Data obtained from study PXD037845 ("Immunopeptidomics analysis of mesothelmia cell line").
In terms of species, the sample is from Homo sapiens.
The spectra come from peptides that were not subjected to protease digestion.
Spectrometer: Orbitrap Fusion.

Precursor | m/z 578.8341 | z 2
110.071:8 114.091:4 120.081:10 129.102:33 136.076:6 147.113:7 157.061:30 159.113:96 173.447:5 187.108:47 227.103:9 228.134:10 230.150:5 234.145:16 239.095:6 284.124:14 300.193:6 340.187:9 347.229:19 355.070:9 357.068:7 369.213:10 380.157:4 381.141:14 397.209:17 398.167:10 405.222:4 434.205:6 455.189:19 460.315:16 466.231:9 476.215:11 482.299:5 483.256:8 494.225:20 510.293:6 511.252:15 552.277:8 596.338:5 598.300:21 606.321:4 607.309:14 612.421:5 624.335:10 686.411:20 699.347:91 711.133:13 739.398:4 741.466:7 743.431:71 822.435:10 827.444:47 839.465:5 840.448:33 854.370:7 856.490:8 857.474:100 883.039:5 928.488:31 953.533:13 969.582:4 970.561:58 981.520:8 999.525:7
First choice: SVINGPEIISK (confidence 99%)
Elemental formula: C51H89N13O17; Monoisotopic mass: 1155.6499 Da; Precursor error: +3.2 ppm; Cleavages seen: 8 of 10; Protein match: ATPase family gene 2 protein homolog A (AFG2A, Q8NB90); Location: 416-426; Observed mass: 1155.654 Da; Stretches of unproven order: S1-V2, P6-E7
Peak identities:
- y1, 147.113
- y2, 234.145
- y3, 347.229
- y4, 460.315
- y6, 686.411
- y7, 743.431
- y8, 857.474
- y9, 970.561
- b2, 187.108
- b3, 300.193
- y1-H2O, 129.102
- y8-H2O, 839.465
- y8-NH3, 840.448
- y9-NH3, 953.533
- b4-NH3, 397.209
- a2, 159.113
- int(PE), 227.103
- int(IN), 228.134
- int(GPE), 284.124
- int(PEI), 340.187
- int(NGPE), 398.167